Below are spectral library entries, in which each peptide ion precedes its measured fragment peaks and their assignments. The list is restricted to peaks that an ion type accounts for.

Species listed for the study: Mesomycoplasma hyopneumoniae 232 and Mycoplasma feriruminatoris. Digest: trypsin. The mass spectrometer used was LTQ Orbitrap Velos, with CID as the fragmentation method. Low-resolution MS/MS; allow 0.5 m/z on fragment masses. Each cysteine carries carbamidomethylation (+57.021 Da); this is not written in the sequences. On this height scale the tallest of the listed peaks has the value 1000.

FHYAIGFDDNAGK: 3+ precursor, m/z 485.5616
#1 187.16/58 y2-NH3
#2 310.17/91 y6++
#3 383.81/377 y7++
#4 389.22/63 y4
#5 412.20/573 y8++
#6 418.84/295 b7++
#7 504.31/287 y5
#8 519.28/160 b4
#9 619.33/1000 y6
#10 620.31/183 y6 iso1
#11 626.39/66 b11++
#12 632.37/500 b5
#13 633.38/134 b5 iso1
#14 689.42/350 b6
#15 690.40/89 b6 iso1
#16 766.40/80 y7
#17 823.43/148 y8
#18 836.51/64 b7
Estimated confidence: very high, 99%

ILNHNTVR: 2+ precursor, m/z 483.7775
#1 175.06/85 y1
#2 199.13/240 a2
#3 227.13/127 b2
#4 274.18/42 y2
#5 313.76/271 y5++
#6 341.09/46 b3
#7 370.83/1000 y6++
#8 375.28/143 y3
#9 427.36/717 y7++
#10 489.29/337 y4
#11 490.28/75 y4 iso1
#12 592.41/32 b5
#13 626.36/534 y5
#14 627.33/139 y5 iso1
#15 723.36/114 y6-NH3
#16 740.40/811 y6
#17 741.38/243 y6 iso1
#18 775.46/37 b7-NH3
#19 792.45/72 b7
#20 853.47/58 y7
Estimated confidence: very high, 99%

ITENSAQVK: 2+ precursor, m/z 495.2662
#1 187.12/138 a2
#2 197.06/62 b2-H2O
#3 215.07/182 b2
#4 246.11/48 y2
#5 326.22/92 b3-H2O
#6 374.23/66 y3
#7 388.18/32 y7++
#8 429.96/94 y8-H2O++
#9 438.83/188 y8++
#10 445.27/134 y4
#11 532.33/132 y5
#12 533.36/35 y5 iso1
#13 545.23/30 b5
#14 646.37/379 y6
#15 647.39/73 y6 iso1
#16 757.39/57 y7-H2O
#17 758.46/118 y7-NH3
#18 775.41/1000 y7
#19 776.40/279 y7 iso1
#20 826.41/35 b8-NH3
#21 858.53/35 y8-H2O
#22 859.45/45 y8-NH3
#23 876.46/316 y8
#24 877.45/101 y8 iso1
Estimated confidence: very high, 99%

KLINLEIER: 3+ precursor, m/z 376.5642
#1 175.07/62 y1
#2 209.13/100 y3++
#3 242.18/36 b2
#4 291.80/69 b5++
#5 304.15/219 y2
#6 330.27/96 y5++
#7 337.25/92 b3-H2O
#8 347.67/258 b6-NH3++ or b6-H2O++
#9 417.23/1000 y3
#10 418.22/116 y3 iso1
#11 452.29/78 b4-NH3
#12 453.29/25 b4-NH3 iso1
#13 469.27/292 b4
#14 470.29/93 b4 iso1
#15 528.27/131 y4-H2O
#16 546.31/203 y4
#17 547.41/27 y4 iso1
#18 582.43/324 b5
#19 583.40/58 b5 iso1
#20 711.45/133 b6
#21 712.54/27 b6 iso1
Estimated confidence: very high, 99%